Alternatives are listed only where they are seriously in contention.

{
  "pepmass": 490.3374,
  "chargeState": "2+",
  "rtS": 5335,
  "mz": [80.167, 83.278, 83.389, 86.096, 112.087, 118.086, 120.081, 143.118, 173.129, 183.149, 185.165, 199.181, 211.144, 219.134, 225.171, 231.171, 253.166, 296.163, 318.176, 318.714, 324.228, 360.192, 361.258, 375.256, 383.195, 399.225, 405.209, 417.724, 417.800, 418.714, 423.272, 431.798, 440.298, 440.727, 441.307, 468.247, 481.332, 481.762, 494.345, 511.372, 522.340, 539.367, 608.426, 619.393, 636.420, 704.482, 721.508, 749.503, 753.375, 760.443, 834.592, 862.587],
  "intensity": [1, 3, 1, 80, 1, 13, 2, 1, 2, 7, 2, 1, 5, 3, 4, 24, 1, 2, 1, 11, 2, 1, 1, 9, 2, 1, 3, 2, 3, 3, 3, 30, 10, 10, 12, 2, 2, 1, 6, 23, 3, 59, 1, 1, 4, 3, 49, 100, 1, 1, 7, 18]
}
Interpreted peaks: 118.086 [y1], 231.171 [y2], 441.307 [y4], 440.298 [b4], 539.367 [b5], 636.420 [b6], 318.714 [b6²⁺], 749.503 [b7], 375.256 [b7²⁺], 862.587 [b8], 431.798 [b8²⁺], 253.166 [b2-NH3], 423.272 [b4-NH3], 522.340 [b5-NH3], 619.393 [b6-NH3], 511.372 [a5], 608.426 [a6], 721.508 [a7], 834.592 [a8], 481.332 [precursor-H2O²⁺], 183.149 [internal PI-CO], 211.144 [internal PI], 324.228 [internal PII], 86.096 [immonium L/I], 112.087 [immonium R-NH3]
Top hit: RLLGVPIIV [secure]
Monoisotopic mass: 978.6590 Da; Precursor mass error: +1.3 ppm; Matched intensity: 88%; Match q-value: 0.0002; Source protein: Probable RNA-binding protein 23 (RBM23, Q86U06); Residues: 230-238; Protein's organism: Homo sapiens; Neutral mass: 978.660 Da; Order taken from the database: R1-G4

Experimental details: The analysed material came from Homo sapiens. Conditions of this sample: run type: fraction series; strain: SK-N-MC expressing HLA-A*02:01; material: cells; health: Ewing sarcoma; treatment: interferon gamma; dose: 100 IU/mL; time: 24 h; extract: HLA class I peptides (bb7.2 immunoprecipitation); fraction: 6. Protease: none. Setup: Orbitrap Fusion, HCD.